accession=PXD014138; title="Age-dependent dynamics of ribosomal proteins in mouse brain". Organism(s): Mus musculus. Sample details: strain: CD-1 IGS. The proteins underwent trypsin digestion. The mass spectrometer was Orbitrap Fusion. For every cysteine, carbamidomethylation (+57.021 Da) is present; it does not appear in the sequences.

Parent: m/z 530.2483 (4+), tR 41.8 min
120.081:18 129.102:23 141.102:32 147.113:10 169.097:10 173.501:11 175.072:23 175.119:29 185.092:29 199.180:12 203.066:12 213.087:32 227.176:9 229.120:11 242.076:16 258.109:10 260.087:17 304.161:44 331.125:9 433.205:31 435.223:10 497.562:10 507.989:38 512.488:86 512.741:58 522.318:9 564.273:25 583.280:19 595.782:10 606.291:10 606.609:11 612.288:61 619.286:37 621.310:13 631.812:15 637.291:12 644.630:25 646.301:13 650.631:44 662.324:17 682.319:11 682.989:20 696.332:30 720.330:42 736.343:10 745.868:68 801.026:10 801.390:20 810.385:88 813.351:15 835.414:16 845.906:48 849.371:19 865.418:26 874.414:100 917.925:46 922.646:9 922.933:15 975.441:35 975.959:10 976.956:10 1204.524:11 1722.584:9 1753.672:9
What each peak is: a2 = 141.102; b2 = 169.097; internal DS-28 = 175.072; y1 = 175.119; internal PD-28 = 185.092; internal DS = 203.066; internal PD = 213.087; internal EV = 229.120; internal DSG-18 = 242.076; internal GAE = 258.109; internal DSG = 260.087; y2 = 304.161; internal DSGA = 331.125; y3 = 433.205; y17^4+ = 512.488; y17^4+ isotope = 512.741; y13^3+ = 564.273; y14^3+ = 583.280; y15^3+ = 612.288; y4 = 619.286; y9^2+ = 631.812; y16^3+ = 650.631; y17^3+ = 682.989; y10^2+ = 696.332; y5 = 720.330; y11^2+ = 745.868; y12-18^2+ = 801.390; y12^2+ = 810.385; y13^2+ = 845.906; y6 = 849.371; y14-18^2+ = 865.418; y14^2+ = 874.414; y15^2+ = 917.925; y16^2+ = 975.441
Sequences that fit:
#1 APDSGAEVEREKETWEER (almost certain, 99%)
PTMs: none
Share of listed intensity explained: 75%
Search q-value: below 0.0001
Protein match: Microtubule-associated protein 1A (Map1a, Q9QYR6)
Residues: 608-625
Precursor neutral mass: 2116.964 Da
Order not shown by the fragments: R10-K12